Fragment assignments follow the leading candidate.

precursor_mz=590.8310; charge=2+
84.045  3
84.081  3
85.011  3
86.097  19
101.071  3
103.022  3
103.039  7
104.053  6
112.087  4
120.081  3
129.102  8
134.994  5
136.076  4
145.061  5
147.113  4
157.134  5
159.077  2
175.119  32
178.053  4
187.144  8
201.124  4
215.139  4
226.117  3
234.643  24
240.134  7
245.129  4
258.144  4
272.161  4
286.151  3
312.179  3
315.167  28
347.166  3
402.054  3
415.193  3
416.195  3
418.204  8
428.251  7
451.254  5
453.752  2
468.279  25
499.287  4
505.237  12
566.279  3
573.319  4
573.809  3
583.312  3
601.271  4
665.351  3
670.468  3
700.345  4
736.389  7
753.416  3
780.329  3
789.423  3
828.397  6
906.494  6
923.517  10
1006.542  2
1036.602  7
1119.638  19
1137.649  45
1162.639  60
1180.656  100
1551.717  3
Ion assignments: 86.097 imm. L/I; 112.087 imm. R-NH3; 145.061 b2; 175.119 y1; 226.117 GPA internal; 240.134 b3-H2O; 258.144 b3; 315.167 b4; 453.752 y10-NH3^2+; 906.494 y10-NH3; 923.517 y10; 1006.542 b12; 1036.602 y11; 1180.656 precursor
Proposed peptide: SGIGPAAAPAGRR - 0.90
PTMs: none; Matched intensity: 39%; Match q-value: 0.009; Species: Chlamydomonas reinhardtii; Neutral mass: 1179.647 Da; Order not shown by the fragments: S1-G2, P5-R12

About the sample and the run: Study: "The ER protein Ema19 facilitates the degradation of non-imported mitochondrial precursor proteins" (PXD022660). Organisms in this study: Chlamydomonas reinhardtii and Saccharomyces cerevisiae. Conditions of this sample: material: cell lysate; medium: full medium with 2% glucose; extract: GFP-Trap co-immunoprecipitation, on-bead tryptic digest. Digestion enzyme: trypsin. Acquired on Q Exactive HF. Note that fragments of known charge are reported as if singly charged.